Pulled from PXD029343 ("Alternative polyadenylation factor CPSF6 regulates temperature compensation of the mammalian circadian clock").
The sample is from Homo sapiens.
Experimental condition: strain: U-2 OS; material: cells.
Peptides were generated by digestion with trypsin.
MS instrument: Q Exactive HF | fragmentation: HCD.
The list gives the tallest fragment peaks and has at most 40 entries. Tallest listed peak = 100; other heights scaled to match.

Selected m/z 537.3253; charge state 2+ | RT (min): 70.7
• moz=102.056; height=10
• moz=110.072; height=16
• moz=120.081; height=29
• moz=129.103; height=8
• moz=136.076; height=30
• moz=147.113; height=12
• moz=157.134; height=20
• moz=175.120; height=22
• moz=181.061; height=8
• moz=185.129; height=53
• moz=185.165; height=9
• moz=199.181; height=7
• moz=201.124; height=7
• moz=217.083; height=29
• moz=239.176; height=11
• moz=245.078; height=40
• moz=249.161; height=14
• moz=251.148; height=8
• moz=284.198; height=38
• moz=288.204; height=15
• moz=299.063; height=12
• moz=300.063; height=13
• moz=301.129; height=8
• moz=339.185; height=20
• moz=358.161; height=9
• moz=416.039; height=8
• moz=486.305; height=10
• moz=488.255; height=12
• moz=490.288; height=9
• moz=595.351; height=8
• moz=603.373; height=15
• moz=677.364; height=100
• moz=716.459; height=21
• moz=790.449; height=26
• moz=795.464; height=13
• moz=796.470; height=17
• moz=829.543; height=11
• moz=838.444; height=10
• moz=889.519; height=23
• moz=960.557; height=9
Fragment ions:
175.12  y(1) +R
288.20  y(2) +L
677.36  y(5) +PYE
339.19  y(5)^2
790.45  y(6) +L
889.52  y(7) +V
960.56  y(8) +A
185.13  b(2) +LA
284.20  b(3) +V
157.13  a(2)
102.06  imm(E)
136.08  imm(Y)
Shortlist:
  LAVLPYELR, probability 99%
PTMs: none
Molecular formula: C51H84N12O13
Calculated mass: 1072.6281 Da
Precursor error: +7.4 ppm
Matched intensity: 50%
Backbone bonds with an ion: 6 of 8
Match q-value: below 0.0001
Source protein: RNA-binding protein NOB1 (NOB1, Q9ULX3)
Order not shown by the fragments: P5-E7